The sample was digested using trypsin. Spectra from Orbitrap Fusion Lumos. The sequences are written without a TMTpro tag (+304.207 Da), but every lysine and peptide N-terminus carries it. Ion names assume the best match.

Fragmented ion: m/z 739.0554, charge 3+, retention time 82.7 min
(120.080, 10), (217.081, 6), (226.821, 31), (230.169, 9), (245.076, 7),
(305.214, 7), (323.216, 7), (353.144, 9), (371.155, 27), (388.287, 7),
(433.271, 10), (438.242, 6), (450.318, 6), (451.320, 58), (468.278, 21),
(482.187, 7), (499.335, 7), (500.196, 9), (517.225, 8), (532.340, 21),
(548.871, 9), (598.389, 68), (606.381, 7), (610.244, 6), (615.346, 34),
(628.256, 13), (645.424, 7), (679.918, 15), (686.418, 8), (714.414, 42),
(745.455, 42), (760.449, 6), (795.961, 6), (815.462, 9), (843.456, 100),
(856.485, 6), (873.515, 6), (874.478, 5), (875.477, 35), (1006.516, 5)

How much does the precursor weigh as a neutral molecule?
2214.144 Da = 3 × (m/z − 1.00728).

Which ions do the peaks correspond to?
843.456 = b4+, 598.389 = y2+, 451.320 = y1+, 745.455 = y3+, 714.414 = b3+, 615.346 = b2+, 371.155 = internal PGTD, 468.278 = b1+, 628.256 = internal PGTDEQ, 120.080 = F immonium, 815.462 = a4+, 500.196 = internal PGTDE, 686.418 = a3+, 245.076 = internal DE, 305.214 = tag ion, 217.081 = internal TD, 873.515 = y4+, 856.485 = y4-NH3+

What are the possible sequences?
YFVEPGTDEQFFK (0.99)